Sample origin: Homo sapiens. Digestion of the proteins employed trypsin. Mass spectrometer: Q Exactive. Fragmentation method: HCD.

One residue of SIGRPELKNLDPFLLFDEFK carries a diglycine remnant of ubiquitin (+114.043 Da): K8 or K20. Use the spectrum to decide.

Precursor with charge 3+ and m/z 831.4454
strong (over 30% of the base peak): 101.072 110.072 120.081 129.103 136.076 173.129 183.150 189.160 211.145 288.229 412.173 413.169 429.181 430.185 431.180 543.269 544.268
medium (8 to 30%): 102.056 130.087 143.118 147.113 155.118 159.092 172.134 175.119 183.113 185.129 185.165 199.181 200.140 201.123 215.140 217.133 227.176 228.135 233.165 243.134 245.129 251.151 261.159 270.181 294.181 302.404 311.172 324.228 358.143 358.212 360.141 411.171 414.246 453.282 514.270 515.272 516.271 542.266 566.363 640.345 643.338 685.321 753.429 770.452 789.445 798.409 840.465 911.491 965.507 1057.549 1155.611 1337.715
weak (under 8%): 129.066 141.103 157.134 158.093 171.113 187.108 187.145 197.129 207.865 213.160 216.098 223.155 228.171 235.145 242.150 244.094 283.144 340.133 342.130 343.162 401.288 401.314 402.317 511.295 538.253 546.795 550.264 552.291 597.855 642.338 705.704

Agreement with y1 at 147.113, y6 at 798.409 and y9 at 1155.611 is found for K8 but not for K20. The site is K8: SIGRPELK[GG]NLDPFLLFDEFK.

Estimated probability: 0.99
Ion assignments:
  147.113 y1
  294.181 y2
  538.253 y4
  685.321 y5
  343.162 y5(2+)
  798.409 y6
  911.491 y7
  1155.611 y9
  201.123 b2
  414.246 b4
  511.295 b5
  640.345 b6
  753.429 b7
  1337.715 b11
  129.103 y1-H2O
  130.087 y1-NH3
  183.113 b2-H2O
  546.795 b9-NH3(2+)
  173.129 a2
  102.056 imm. E
  120.081 imm. F